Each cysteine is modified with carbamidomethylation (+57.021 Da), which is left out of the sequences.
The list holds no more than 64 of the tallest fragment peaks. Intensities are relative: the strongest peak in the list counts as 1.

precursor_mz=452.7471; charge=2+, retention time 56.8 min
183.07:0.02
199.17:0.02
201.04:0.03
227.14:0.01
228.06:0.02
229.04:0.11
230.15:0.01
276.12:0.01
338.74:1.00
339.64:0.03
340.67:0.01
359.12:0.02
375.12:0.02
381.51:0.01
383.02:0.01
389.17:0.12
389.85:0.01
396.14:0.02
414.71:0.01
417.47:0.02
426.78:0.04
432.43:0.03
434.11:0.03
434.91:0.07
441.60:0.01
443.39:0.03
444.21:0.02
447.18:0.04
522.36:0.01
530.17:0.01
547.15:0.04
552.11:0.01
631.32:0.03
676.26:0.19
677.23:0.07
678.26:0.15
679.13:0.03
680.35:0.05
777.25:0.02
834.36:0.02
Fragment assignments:
* 375.12 = y3
* 676.26 = y6
* 338.74 = y6²⁺
* 396.14 = y7²⁺
* 229.04 = b2
* 201.04 = a2
* 677.23 = y6 13C
Plausible peptides:
1) LDPGFISR (95%)
PTMs: none; Monoisotopic mass: 903.4814 Da; Precursor mass error: -2.0 ppm; Bonds covered: 3 of 7; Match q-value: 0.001; From protein: Inosine/uridine-preferring nucleoside hydrolase domain-containing protein (PIBRA_LOCUS321, A0A9P0SIX2); Residues: 162-169; Observed mass: 903.480 Da

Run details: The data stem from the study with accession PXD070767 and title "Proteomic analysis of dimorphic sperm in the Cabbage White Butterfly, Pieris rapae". Source organism: Pieris rapae rapae. Sample details: health: wild-caught adult male. Proteins were digested with trypsin. How were the spectra acquired? On Orbitrap Fusion Lumos, using CID. Fragment masses are of low resolution, good to about 0.5 m/z.